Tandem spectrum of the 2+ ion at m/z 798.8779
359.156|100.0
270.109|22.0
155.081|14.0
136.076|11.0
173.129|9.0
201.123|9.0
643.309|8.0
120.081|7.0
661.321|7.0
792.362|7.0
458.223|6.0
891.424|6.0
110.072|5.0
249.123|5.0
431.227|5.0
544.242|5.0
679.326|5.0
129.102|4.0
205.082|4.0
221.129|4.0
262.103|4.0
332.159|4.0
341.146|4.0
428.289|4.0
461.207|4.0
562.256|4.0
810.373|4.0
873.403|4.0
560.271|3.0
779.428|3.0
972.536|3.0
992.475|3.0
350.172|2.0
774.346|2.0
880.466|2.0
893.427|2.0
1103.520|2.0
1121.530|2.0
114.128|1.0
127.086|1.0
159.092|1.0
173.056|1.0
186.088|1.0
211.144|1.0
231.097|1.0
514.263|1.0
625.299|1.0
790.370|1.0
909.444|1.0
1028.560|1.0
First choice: TFTVTEMVTEVPGDA - confident, 99%
PTMs: none; Intensity explained: 78%; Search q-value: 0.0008; Protein: Immunoglobulin G-binding protein G (spg, P06654); Specificity: one end was not made by the enzyme
Interpreted peaks: 120.081 is imm F; 127.086 is int. PG-CO; 155.081 is int. PG; 173.056 is int. GD; 173.129 is int. TV-CO; 201.123 is int. TV; 205.082 is y2; 221.129 is a2; 231.097 is int. TE; 249.123 is b2; 262.103 is y3; 270.109 is int. PGD; 332.159 is b3-H2O; 341.146 is y4-H2O; 350.172 is b3; 359.156 is y4; 431.227 is b4-H2O; 458.223 is y5; 461.207 is int. VTEM; 661.321 is b6-H2O; 679.326 is b6; 790.370 is parent-NH3 2+; 792.362 is b7-H2O; 810.373 is b7; 891.424 is b8-H2O; 909.444 is b8; 992.475 is b9-H2O; 1121.530 is b10-H2O

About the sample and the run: The sample material stems from Mus musculus. Sample conditions: material: brain. Peptides were produced with trypsin as the protease. Tandem mass spectra were obtained on Q Exactive.